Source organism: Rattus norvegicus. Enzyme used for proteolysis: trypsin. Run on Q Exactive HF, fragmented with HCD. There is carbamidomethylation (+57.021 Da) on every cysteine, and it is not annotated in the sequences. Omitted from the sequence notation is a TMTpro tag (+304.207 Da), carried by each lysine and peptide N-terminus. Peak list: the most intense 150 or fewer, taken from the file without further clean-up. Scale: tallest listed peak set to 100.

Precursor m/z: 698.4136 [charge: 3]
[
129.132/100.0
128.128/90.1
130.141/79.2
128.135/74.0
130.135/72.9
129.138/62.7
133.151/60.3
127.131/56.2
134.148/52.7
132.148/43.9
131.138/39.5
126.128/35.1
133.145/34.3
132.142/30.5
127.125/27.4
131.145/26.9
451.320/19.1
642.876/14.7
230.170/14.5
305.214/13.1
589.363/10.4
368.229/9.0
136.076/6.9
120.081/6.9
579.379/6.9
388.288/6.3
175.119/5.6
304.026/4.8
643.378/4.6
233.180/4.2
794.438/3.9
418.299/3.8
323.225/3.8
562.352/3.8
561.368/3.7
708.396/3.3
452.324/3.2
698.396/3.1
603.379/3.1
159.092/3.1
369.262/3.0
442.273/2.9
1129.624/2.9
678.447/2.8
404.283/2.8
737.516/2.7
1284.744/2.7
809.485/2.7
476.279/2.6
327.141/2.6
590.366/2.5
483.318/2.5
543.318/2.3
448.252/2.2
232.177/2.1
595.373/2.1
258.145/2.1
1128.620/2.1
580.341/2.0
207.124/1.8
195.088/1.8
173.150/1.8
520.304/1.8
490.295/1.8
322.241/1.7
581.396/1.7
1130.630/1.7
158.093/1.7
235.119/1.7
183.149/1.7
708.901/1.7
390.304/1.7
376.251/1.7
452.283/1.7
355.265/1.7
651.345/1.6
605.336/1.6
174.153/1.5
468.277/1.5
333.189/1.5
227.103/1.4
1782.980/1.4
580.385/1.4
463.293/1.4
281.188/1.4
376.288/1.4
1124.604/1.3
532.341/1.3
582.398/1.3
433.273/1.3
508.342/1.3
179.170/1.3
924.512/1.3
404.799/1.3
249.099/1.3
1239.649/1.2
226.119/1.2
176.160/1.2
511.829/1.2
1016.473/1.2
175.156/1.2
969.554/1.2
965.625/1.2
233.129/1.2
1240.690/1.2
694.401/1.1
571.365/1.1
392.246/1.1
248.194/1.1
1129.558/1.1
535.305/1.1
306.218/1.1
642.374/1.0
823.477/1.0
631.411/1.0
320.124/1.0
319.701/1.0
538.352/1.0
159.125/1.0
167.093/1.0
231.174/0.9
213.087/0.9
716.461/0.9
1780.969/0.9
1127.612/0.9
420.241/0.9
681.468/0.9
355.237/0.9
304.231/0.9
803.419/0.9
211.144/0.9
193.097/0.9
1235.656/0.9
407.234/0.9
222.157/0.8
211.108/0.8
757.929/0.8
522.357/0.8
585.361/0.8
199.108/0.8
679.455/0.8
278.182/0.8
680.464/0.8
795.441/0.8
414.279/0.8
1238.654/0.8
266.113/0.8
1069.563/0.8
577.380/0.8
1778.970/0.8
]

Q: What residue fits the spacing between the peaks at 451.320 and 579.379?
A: Gap 128.059: glutamine (Q), residue mass 128.059.

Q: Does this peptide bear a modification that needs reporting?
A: No, none to report.

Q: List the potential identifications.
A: KVEGFDMVQK, probability 0.99

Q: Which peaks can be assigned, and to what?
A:
y1 451.320
y2 579.379
y3 678.447
y4 809.485
y5 924.512
b1 737.516
b1++ 369.262
b3 965.625
b3++ 483.318
b4++ 511.829
b5++ 585.361
b6 1284.744
b6++ 642.876
b7++ 708.396
b8++ 757.929
y2-H2O 561.368
y2-NH3 562.352
internal GFD 320.124
imm F 120.081
cleaved tag 305.214
reporter ion 126.128
reporter ion 127.125
reporter ion 127.131
reporter ion 128.128
reporter ion 128.135
reporter ion 129.132
reporter ion 129.138
reporter ion 130.135
reporter ion 130.141
reporter ion 131.138
reporter ion 131.145
reporter ion 132.142
reporter ion 132.148
reporter ion 133.145
reporter ion 133.151
reporter ion 134.148
cleaved tag isotope 306.218
y1 isotope 452.324
y2 isotope 580.385
b6++ isotope 643.378
y3 isotope 679.455
b7++ isotope 708.901